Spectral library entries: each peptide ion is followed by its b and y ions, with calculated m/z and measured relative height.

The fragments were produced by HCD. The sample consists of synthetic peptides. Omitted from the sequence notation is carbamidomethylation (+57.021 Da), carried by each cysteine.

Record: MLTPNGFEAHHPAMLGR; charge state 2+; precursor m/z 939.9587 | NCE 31
175.119 5 y1
232.140 7 y2
245.132 18 b2
345.224 6 y3
346.180 7 b3
476.265 5 y4
547.302 2 y5
644.355 87 y6
661.825 11 y12^2
718.846 8 y13^2
767.373 100 y14^2
781.414 40 y7
817.896 32 y15^2
874.438 4 y16^2
918.473 27 y8
961.445 2 b9
989.510 17 y9
1098.504 7 b10
1118.552 17 y10
1235.563 13 b11
1265.621 6 y11
1322.642 11 y12
1436.685 8 y13
1533.738 33 y14
1634.786 3 y15

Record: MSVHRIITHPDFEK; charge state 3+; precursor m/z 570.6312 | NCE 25
147.113 40 y1
362.700 20 b6^2
386.685 20 y6^2
423.224 20 y3
635.304 100 y5
644.335 60 b11^2
696.873 60 y11^2
746.407 40 y12^2
782.390 100 b13^2
789.923 80 y13^2
873.410 40 y7

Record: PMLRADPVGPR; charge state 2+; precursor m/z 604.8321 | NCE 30
175.119 3 y1
229.101 2 b2
272.172 1 y2
329.193 1 y3
490.785 1 y9^2
498.286 3 b4
525.314 100 y5
640.341 1 y6
684.350 91 b6
711.378 2 y7
880.471 4 b8
937.492 3 b9

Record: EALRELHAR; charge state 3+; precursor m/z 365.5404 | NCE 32
175.119 54 y1
192.111 60 y3^2
201.087 2 b2
246.156 100 y2
248.653 11 y4^2
313.174 1 y5^2
383.215 82 y3
391.225 15 y6^2
447.767 40 y7^2
470.272 8 b4
483.286 47 y8^2
496.299 12 y4
599.315 8 b5
625.342 13 y5
712.399 3 b6

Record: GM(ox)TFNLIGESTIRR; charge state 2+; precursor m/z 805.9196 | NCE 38
175.119 100 y1
205.064 27 b2
306.112 21 b3
331.220 3 y2
409.728 9 y7^2
466.270 12 y8^2
522.812 15 y9^2
579.833 12 y10^2
632.384 27 y5
653.367 48 y11^2
680.307 6 b6
703.891 30 y12^2
761.426 9 y6
818.448 42 y7
931.532 27 y8
1044.616 9 y9
1158.659 9 y10
1305.727 6 y11

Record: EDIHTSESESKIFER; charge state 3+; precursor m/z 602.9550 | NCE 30
175.119 29 y1
226.119 4 y3^2
245.077 29 b2
304.162 4 y2
346.708 10 y5^2
390.224 55 y6^2
451.230 57 y3
454.745 4 y7^2
495.220 14 b4
498.261 29 y8^2
562.783 4 y9^2
564.314 100 y4
596.267 10 b5
606.299 37 y10^2
656.823 96 y11^2
692.409 18 y5
725.352 69 y12^2
779.441 31 y6
781.894 4 y13^2
812.342 6 b7
899.374 4 b8
995.516 12 y8
1028.417 10 b9
1115.449 6 b10
1211.590 4 y10
1312.638 4 y11

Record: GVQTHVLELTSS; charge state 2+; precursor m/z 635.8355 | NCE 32
106.050 16 y1
157.097 9 b2
193.082 72 y2
285.156 5 b3
294.130 15 y3
386.203 4 b4
407.214 2 y4
432.732 8 b8^2
489.274 3 b9^2
523.262 30 b5
539.798 7 b10^2
583.314 1 b11^2
622.331 63 b6
735.415 44 b7
864.457 100 b8
977.541 42 b9
1078.589 9 b10

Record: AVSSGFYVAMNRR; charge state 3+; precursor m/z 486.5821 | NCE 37
171.113 24 b2
175.119 58 y1
258.145 6 b3
324.174 4 y5^2
331.220 1 y2
373.708 4 y6^2
455.240 10 y7^2
528.774 8 y8^2
557.285 20 y9^2
576.303 5 y4
600.801 21 y10^2
644.317 100 y11^2
647.341 10 y5
693.851 4 y12^2
746.409 7 y6
909.472 4 y7

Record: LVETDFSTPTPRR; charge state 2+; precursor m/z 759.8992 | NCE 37
175.119 35 y1
213.160 41 b2
342.202 13 b3
364.214 5 y6^2
407.730 5 y7^2
428.273 8 y3
443.250 2 b4
481.264 100 y8^2
529.320 1 y4
538.778 6 y9^2
558.277 7 b5
589.302 28 y10^2
626.373 22 y5
653.823 20 y11^2
703.357 13 y12^2
705.345 1 b6
727.421 8 y6
814.453 13 y7
961.521 13 y8
1076.548 5 y9
1177.596 6 y10
1306.639 7 y11
1344.679 5 b12

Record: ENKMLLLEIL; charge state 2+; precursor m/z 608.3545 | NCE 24
132.102 18 y1
244.093 2 b2
245.186 43 y2
372.188 1 b3
374.229 13 y3
421.744 3 b7^2
486.265 38 b8^2
487.313 8 y4
503.228 3 b4
542.807 21 b9^2
600.397 5 y5
616.312 9 b5
729.396 15 b6
842.480 23 b7
971.523 100 b8
1084.607 14 b9

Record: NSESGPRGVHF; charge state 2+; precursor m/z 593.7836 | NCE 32
166.086 18 y1
202.082 30 b2
303.145 50 y2
331.125 14 b3
393.180 2 b8^2
418.157 3 b4
428.725 18 y8^2
442.715 2 b9^2
493.246 13 y9^2
511.244 43 b10^2
536.762 25 y10^2
712.389 11 y6
728.332 3 b7
769.410 30 y7
785.354 7 b8
856.442 100 y8
884.422 83 b9
985.485 30 y9
1021.481 8 b10
1072.517 9 y10

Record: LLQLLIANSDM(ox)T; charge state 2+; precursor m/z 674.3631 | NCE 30
120.066 8 y1
227.175 36 b2
267.101 38 y2
355.234 100 b3
382.128 16 y3
468.318 63 b4
469.160 15 y4
581.402 49 b5
583.203 16 y5
654.240 30 y6
694.486 17 b6
765.523 6 b7
767.324 12 y7
880.408 4 y8